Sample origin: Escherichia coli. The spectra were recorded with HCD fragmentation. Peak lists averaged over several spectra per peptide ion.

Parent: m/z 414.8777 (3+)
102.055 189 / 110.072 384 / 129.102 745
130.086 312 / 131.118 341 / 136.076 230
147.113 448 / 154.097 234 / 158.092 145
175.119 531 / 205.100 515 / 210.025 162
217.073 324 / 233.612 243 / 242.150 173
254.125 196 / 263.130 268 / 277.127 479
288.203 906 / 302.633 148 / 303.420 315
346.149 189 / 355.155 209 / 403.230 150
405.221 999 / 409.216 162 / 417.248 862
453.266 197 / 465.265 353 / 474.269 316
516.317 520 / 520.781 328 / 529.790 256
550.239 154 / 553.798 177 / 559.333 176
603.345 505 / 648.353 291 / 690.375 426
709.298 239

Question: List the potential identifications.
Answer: DRHGSSSVELR (99%)

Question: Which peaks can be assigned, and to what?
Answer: 288.203: y2 | 417.248: y3 | 175.119: y1 | 516.317: y4 | 205.100: b3^2 | 603.345: y5 | 277.127: b5^2 | 690.375: y6 | 110.072: H immonium | 233.612: b4^2 | 709.298: b7-18 | 355.155: b7-18^2 | 254.125: b2-18 | 102.055: E immonium | 158.092: y1-17

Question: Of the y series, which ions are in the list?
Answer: y1, y2, y3, y4, y5 and y6.

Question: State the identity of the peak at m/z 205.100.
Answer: The peak at m/z 205.100 is assigned to b3^2, which represents the first 3 residues (DRH), charge 2+.